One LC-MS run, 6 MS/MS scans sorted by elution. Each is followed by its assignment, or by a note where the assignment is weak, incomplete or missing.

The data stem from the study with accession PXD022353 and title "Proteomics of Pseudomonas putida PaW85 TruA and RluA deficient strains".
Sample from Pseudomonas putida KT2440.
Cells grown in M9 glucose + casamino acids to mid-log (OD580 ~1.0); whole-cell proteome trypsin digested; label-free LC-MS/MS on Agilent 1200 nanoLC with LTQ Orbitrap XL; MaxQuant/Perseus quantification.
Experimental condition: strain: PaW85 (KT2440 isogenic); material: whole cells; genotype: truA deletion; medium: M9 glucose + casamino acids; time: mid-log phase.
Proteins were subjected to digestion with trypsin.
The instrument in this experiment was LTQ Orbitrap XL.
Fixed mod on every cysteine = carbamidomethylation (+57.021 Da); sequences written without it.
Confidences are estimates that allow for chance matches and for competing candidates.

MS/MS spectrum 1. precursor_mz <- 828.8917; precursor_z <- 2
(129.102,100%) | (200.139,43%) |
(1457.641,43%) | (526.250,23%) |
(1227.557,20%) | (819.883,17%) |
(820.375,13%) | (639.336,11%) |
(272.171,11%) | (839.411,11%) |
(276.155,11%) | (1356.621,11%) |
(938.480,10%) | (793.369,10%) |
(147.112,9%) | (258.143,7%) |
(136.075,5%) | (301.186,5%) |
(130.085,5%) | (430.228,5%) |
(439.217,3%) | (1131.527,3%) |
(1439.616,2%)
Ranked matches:
#1 AKTECEVAEISYEK: 99%
Modifications: only the fixed ones | Share of listed intensity explained: 94% | Bonds covered: 11 of 13 | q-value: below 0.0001 | Source protein: DNA-binding transcriptional dual regulator (crp, Q88QR4)
Matched peaks:
147.112: y1
276.155: y2
439.217: y3
526.250: y4
639.336: y5
839.411: y7
938.480: y8
1227.557: y10
1457.641: y12
793.369: y13++
200.139: b2
301.186: b3
430.228: b4
1131.527: b10
129.102: y1-H2O
130.085: y1-NH3
258.143: y2-H2O
819.883: precursor-H2O++
820.375: precursor-NH3++
136.075: Y immonium

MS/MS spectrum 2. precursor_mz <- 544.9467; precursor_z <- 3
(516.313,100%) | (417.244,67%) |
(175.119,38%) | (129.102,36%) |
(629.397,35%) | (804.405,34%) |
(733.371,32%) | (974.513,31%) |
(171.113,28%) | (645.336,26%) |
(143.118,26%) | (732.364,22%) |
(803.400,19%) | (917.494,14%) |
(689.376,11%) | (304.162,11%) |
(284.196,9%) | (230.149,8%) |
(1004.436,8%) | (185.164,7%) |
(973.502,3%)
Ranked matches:
#1 TKWTDEDQLVLER: 98%
Modifications: none | Share of listed intensity explained: 47% | Bonds covered: 6 of 12 | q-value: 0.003 | Source protein: GTPase Era (era, Q88MY4)
Matched peaks:
175.119: y1
304.162: y2
417.244: y3
516.313: y4
629.397: y5
230.149: b2
1004.436: b8

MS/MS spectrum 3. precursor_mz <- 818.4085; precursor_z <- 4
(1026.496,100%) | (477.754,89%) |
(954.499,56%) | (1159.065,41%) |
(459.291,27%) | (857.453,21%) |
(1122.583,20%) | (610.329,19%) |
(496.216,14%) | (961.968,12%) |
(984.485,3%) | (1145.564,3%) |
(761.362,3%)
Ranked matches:
#1 KGPYLFYDAQASDRPVNEPPAPPWDPSKK: 90%
Modifications: none | Share of listed intensity explained: 98% | Bonds covered: 7 of 28 | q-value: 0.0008 | Source protein: Cytochrome C (PP_1659, Q88MB5)
Matched peaks:
459.291: y4
857.453: y7
954.499: y8
477.754: y8++
1122.583: y10
610.329: y11++
984.485: b8
961.968: b17++
1026.496: b18++
1159.065: b21++
496.216: int(PPWD)

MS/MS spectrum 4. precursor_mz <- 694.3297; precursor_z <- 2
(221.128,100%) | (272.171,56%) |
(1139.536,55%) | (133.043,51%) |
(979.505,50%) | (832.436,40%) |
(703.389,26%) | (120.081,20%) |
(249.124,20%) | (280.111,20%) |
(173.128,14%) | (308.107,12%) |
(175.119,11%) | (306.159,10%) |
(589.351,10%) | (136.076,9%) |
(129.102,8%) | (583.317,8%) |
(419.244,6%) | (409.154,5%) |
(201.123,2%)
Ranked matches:
#1 TFCFENGLIMR: 99%
Modifications: only the fixed ones | Share of listed intensity explained: 82% | Bonds covered: 8 of 10 | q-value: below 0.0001 | Source protein: Polyamine:pyruvate transaminase (spuC-II, Q88CJ8)
Matched peaks:
175.119: y1
306.159: y2
419.244: y3
589.351: y5
703.389: y6
832.436: y7
979.505: y8
1139.536: y9
249.124: b2
409.154: b3
221.128: a2
280.111: int(FC-CO)
308.107: int(FC)
120.081: F immonium
133.043: C(cam) immonium

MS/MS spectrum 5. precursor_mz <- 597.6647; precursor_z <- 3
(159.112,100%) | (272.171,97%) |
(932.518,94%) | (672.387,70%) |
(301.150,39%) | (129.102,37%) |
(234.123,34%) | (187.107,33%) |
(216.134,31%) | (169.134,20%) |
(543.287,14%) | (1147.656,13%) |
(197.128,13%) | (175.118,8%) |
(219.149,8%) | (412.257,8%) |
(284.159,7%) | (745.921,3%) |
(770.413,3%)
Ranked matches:
#1 SVNFPVSKPELSALFR: 90%
Modifications: none | Share of listed intensity explained: 72% | Bonds covered: 7 of 15 | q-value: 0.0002 | Source protein: DUF1456 family protein (PP_1190, Q88NL7)
Matched peaks:
175.118: y1
932.518: y8
1147.656: y10
672.387: y12++
745.921: y13++
187.107: b2
301.150: b3
543.287: b10++
159.112: a2
169.134: int(PV-CO)
197.128: int(PV)
216.134: int(SK)
284.159: int(PVS)
412.257: int(PVSK)

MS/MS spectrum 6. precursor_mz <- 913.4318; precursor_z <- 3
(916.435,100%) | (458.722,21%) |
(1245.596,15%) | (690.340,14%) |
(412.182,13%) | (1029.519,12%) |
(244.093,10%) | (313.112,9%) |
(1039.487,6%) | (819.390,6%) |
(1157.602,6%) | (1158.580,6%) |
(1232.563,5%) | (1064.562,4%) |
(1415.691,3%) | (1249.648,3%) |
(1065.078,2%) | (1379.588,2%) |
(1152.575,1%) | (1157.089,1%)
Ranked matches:
#1 NESVMLNGWYQGLSELPEGTELDR with an M+1 precursor: 80%
#2 NESVMLNGWYEGLSELPEGTELDR: 10%
Another sequence also explains some of the peaks.
Matched peaks, taking the likeliest candidate:
690.340: y6
819.390: y7
916.435: y8
458.722: y8++
1029.519: y9
1245.596: y11
1415.691: y13
244.093: b2
1379.588: b12
313.112: b3-H2O
412.182: b4-H2O